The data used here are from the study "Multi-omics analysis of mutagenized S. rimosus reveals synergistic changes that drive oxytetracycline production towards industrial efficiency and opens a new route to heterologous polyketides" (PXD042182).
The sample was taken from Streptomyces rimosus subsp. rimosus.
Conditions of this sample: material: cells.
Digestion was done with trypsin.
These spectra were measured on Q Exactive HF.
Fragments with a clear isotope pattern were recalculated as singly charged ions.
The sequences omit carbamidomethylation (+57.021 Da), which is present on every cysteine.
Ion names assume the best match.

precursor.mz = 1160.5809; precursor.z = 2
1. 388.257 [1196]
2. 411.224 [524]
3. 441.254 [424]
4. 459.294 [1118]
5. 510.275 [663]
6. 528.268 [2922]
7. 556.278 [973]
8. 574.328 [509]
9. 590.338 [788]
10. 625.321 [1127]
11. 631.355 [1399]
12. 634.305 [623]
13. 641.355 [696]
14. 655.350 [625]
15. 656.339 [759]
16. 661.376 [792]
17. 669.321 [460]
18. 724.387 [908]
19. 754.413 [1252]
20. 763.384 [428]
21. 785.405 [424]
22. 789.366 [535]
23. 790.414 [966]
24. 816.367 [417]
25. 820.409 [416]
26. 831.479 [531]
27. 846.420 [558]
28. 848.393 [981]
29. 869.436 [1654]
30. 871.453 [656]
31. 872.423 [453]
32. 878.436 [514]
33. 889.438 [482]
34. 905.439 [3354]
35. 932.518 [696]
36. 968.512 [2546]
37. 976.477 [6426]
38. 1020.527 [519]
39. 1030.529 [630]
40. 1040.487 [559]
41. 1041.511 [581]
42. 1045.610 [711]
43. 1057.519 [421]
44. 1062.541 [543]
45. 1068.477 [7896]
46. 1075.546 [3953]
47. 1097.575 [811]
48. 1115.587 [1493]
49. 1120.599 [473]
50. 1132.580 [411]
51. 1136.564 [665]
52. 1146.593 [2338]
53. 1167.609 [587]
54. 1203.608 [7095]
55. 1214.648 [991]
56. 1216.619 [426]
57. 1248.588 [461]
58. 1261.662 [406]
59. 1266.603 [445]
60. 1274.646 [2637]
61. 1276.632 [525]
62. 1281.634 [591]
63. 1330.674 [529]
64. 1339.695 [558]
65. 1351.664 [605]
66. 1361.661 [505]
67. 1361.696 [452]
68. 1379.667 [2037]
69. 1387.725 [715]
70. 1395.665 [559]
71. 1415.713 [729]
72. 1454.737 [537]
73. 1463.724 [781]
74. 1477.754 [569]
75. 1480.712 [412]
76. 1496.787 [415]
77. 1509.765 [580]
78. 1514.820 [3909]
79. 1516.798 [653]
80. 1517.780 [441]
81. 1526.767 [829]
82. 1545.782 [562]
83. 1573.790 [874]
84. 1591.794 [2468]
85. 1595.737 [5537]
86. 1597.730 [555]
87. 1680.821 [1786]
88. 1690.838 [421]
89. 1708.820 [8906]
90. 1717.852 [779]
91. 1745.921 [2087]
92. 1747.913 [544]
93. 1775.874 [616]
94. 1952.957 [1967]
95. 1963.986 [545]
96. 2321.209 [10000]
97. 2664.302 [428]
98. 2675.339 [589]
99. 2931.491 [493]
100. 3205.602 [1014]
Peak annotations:
1274.646 y11
641.355 b7
1463.724 b16
905.439 b19-17^2+
Leading candidate: NGGTVLVAYGGGKDSSYTVAFTR
Assignment confidence: 0.55
Competing matches: n/a